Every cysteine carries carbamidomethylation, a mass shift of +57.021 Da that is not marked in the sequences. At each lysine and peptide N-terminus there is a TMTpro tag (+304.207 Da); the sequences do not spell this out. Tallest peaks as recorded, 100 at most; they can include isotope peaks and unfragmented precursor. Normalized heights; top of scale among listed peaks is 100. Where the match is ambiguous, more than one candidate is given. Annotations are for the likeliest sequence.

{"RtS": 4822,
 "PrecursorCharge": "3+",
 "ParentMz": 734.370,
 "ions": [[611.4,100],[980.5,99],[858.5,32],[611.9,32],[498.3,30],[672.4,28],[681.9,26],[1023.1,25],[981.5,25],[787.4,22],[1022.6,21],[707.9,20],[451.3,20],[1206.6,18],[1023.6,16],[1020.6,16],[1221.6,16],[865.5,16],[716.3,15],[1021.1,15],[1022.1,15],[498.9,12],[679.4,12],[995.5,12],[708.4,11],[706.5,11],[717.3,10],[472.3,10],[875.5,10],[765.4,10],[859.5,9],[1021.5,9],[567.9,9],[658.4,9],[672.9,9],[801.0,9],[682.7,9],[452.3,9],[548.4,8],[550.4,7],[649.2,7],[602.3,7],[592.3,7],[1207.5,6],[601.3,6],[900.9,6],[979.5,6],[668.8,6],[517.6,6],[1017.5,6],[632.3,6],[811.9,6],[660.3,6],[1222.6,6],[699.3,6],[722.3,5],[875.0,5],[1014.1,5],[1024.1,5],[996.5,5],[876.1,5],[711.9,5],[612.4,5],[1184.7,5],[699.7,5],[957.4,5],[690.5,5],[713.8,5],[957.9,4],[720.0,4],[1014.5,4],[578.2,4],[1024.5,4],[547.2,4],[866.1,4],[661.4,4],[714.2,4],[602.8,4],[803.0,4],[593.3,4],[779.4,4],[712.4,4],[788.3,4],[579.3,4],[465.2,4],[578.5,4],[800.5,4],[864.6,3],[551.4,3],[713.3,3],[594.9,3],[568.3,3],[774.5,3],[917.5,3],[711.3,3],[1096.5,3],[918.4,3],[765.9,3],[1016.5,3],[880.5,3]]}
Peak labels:
472.3: y4
601.3: y5
787.4: y7
858.5: y8
995.5: y9
498.3: y9^2
1221.6: y11
611.4: y11^2
668.8: y12^2
465.2: b1
679.4: b3
865.5: b4
980.5: b5
1206.6: b7
707.9: b9^2
765.4: b10^2
801.0: b11^2
550.4: a2
672.4: y6 or b8^2
788.3: y7 M+1
859.5: y8 M+1
981.5: b5 M+1
996.5: y9 M+1
1207.5: b7 M+1
1222.6: y11 M+1
Proposed sequence: CLTWDPEHADAEALLR
Estimated confidence: 99%
Mods: only the fixed ones; Formula: C90[13C]7H150N24[15N]2O30S; Theoretical neutral mass: 2200.0907 Da; Backbone bonds with an ion: 10 of 15; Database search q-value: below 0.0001; From protein: Chaperone protein HscA (KY5_6293c, A0A291QHW6); Location: 637-652; Species: Streptomyces formicae; Precursor neutral mass: 2200.088 Da; Order not fixed by the main ion series: L2-T3, P6-E7, A13-R16

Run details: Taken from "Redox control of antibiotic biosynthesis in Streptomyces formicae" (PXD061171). Taxonomy: Streptomyces formicae. Recorded for this sample: material: whole-cell biomass; medium: SFM agar; time: 5 days growth. Enzyme: trypsin. The instrument was Orbitrap Eclipse, and the fragmentation method was CID. Fragment tolerance: 0.5 m/z.